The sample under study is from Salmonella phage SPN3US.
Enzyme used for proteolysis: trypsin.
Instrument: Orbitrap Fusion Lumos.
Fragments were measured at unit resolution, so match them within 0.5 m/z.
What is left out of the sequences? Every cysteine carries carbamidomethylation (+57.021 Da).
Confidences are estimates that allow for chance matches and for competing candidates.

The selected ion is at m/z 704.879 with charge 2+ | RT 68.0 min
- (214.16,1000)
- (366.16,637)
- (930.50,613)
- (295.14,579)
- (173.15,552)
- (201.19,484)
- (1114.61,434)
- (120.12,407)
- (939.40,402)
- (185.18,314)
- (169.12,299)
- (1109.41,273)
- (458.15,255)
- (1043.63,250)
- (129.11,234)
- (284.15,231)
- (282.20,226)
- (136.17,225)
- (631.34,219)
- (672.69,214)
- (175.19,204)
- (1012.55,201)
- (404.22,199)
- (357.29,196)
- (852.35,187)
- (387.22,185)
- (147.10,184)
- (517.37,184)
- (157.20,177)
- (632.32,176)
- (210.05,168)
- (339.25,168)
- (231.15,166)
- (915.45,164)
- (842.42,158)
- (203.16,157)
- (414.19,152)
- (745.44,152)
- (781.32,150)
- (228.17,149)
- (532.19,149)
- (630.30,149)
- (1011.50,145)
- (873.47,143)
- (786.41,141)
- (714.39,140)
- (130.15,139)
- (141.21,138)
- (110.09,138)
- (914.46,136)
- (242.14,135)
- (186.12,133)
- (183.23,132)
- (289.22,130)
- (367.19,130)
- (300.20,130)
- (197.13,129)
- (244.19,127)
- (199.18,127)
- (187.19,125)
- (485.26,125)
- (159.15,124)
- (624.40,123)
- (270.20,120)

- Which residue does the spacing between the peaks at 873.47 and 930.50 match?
  They sit 57.03 apart, and that matches glycine (G) (residue mass 57.02).

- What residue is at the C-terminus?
  K = lysine.

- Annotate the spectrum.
  147.10 is y1 | 289.22 is y3 | 404.22 is y4 | 517.37 is y5 | 630.30 is y6 | 786.41 is y8 | 873.47 is y9 | 930.50 is y10 | 1043.63 is y11 | 1114.61 is y12 | 631.34 is y13++ | 295.14 is b2 | 366.16 is b3 | 129.11 is y1-H2O | 387.22 is y4-NH3 | 367.19 is b3 M+1

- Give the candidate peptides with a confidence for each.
  FM(ox)ALGSGVIIDAAK
Confidence in the match: 0.99

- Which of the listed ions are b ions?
  b2 and b3.

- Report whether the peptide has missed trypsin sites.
  It has none.

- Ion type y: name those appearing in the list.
  y1, y3, y4, y5, y6, y8, y9, y10, y11, y12 and y13.